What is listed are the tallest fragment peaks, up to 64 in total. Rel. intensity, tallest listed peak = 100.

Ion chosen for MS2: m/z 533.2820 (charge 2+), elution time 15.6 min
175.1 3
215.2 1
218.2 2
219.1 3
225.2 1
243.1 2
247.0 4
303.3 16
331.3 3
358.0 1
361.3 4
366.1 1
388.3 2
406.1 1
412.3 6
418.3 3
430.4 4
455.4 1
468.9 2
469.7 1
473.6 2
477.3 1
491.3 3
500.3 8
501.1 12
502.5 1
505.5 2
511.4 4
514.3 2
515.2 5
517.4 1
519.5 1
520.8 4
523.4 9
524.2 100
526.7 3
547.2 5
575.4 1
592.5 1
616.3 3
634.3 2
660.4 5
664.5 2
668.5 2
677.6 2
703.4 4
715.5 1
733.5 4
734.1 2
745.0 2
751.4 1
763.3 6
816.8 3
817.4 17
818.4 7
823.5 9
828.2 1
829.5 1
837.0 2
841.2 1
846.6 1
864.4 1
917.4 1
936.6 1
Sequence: EIYIEDKR (99%)
Monoisotopic mass: 1064.5502 Da; Mass error: -0.7 ppm; Explained intensity: 53%; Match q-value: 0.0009; Precursor neutral mass: 1064.549 Da
Ions assigned:
mz,ion
175.1,y1
303.3,y2
418.3,y3
547.2,y4
660.4,y5
823.5,y6
412.3,y6^2
468.9,y7^2
243.1,b2
763.3,b6
388.3,b3-H2O
491.3,a4
524.2,p-H2O^2

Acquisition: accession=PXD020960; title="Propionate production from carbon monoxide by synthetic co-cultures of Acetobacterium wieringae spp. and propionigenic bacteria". The study's record names Acetobacterium wieringae and Anaerotignum neopropionicum DSM 3847. Protease for the digest: trypsin. Mass spectrometer LTQ Orbitrap, fragmentation CID. Low-resolution MS/MS; allow 0.5 m/z on fragment masses.